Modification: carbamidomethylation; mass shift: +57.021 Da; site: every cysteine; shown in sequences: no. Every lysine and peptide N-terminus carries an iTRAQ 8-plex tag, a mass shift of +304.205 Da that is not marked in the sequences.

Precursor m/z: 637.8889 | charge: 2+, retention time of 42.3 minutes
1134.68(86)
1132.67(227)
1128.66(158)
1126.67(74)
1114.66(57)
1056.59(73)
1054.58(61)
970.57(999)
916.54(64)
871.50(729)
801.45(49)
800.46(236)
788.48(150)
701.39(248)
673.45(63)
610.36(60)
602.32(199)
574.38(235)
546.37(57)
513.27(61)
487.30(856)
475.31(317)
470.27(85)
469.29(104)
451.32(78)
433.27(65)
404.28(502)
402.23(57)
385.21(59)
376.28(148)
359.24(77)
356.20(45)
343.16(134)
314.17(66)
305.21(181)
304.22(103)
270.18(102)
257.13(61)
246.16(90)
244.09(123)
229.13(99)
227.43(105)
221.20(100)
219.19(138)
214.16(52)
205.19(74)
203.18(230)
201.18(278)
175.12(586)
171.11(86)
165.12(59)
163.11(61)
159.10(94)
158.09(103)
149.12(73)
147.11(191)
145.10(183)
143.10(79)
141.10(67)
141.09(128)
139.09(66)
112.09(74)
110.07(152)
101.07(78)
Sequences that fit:
1) VAVVN[Deamidated]QIAR, probability 0.99
Modifications: deamidation on N5; Formula: C49[13C]7H99N16[15N]O16; Theoretical neutral mass: 1273.7661 Da; Matched intensity: 55%; Bonds covered: 8 of 8; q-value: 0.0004; Observed mass: 1273.763 Da; Order not fixed by the main ion series: none
Fragment matches: 101.07 imm Q; 112.09 imm R-NH3; 158.09 y1-NH3; 171.11 int AV; 175.12 y1; 229.13 y2-NH3; 244.09 int N[Deamidated]Q; 246.16 y2; 270.18 int AVV; 314.17 int VVN[Deamidated]; 343.16 int VN[Deamidated]Q; 359.24 y3; 376.28 a1; 385.21 int AVVN[Deamidated]; 404.28 b1; 469.29 y4-H2O; 470.27 y4-NH3; 475.31 b2; 487.30 y4; 574.38 b3; 602.32 y5; 673.45 b4; 701.39 y6; 788.48 b5; 800.46 y7; 871.50 y8; 916.54 b6

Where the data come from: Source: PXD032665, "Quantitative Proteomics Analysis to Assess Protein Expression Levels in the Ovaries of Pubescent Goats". Sampled organism(s): Capra hircus. The sample: strain: Anhui white goat; material: ovary; itraq mix: prepubertal and pubertal ovaries. For digestion, trypsin was used. Which instrument? Q Exactive HF.